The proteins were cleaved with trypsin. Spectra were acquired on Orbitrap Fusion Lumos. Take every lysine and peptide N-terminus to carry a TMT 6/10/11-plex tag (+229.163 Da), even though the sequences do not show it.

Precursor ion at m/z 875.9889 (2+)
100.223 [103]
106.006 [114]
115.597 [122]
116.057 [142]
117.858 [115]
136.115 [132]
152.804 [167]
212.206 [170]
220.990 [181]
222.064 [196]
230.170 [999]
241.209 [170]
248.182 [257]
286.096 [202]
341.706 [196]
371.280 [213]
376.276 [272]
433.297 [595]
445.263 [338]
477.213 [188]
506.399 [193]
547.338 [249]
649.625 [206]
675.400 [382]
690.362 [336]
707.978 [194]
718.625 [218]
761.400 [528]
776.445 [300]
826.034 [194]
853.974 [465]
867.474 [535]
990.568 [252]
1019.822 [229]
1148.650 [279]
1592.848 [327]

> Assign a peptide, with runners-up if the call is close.
TNGTSALTTQNGK
Confidence in the match: near certain
Competing matches: none

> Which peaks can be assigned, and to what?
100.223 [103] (?)
106.006 [114] (?)
115.597 [122] (?)
116.057 [142] (?)
117.858 [115] (?)
136.115 [132] (?)
152.804 [167] (?)
212.206 [170] (?)
220.990 [181] (?)
222.064 [196] (?)
230.170 [999] (intact tag)
241.209 [170] (?)
248.182 [257] (?)
286.096 [202] (?)
341.706 [196] (?)
371.280 [213] (?)
376.276 [272] (y1)
433.297 [595] (y2)
445.263 [338] (b2)
477.213 [188] (?)
506.399 [193] (?)
547.338 [249] (y3)
649.625 [206] (?)
675.400 [382] (y4)
690.362 [336] (b5)
707.978 [194] (?)
718.625 [218] (?)
761.400 [528] (b6)
776.445 [300] (y5)
826.034 [194] (?)
853.974 [465] (?)
867.474 [535] (precursor-NH3^2)
990.568 [252] (?)
1019.822 [229] (?)
1148.650 [279] (y9)
1592.848 [327] (?)